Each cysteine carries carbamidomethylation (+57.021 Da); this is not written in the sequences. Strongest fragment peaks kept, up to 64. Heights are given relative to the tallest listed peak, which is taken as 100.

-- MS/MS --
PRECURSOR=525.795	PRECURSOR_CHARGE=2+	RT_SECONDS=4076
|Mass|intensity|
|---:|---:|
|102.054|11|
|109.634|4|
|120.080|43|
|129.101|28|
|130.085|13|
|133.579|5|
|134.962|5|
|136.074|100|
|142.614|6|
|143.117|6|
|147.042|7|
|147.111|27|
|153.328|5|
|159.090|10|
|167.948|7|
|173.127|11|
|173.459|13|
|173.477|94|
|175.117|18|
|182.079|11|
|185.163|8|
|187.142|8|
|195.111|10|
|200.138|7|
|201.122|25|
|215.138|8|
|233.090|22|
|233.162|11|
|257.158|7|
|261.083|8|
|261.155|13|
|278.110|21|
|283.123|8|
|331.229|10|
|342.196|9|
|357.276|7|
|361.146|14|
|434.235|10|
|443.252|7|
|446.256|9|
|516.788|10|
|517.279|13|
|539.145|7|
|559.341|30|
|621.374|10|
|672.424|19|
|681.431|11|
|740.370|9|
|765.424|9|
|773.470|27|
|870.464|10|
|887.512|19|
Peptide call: YNTLLDLAK, confident, 99%
Chemical formula: C48H79N11O15 | Calculated monoisotopic mass: 1049.5757 Da | Share of listed intensity explained: 49% | Cleavages seen: 7 of 8 | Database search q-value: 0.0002 | Protein match: Crystallin J1C (H4Q32_003943, A0ABQ8MX92) | Position in protein: 302-310 | Protein's organism: Labeo rohita | Precursor neutral mass: 1049.575 Da
What each peak is: Y immonium (136.074), y5 (559.341), y1-H2O (129.101), y7 (773.470), y1 (147.111), y2-NH3 (201.122), b2 (278.110), y8 (887.512), y6 (672.424), b3-H2O (361.146), precursor-NH3++ (517.279), y1-NH3 (130.085), y3 (331.229), precursor-H2O++ (516.788), y4 (446.256), internal LLD (342.196), internal TL (215.138), b2-NH3 (261.083), internal TL-CO (187.142), y2-H2O (200.138)

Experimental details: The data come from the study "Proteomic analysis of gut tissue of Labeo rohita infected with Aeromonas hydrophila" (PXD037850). The specimen is from Labeo rohita. Sample conditions: material: intestine tissue; treatment: vehicle (PBS injection); time: 48 hours post infection. Digested with trypsin. Spectra were recorded on Orbitrap Fusion using HCD fragmentation.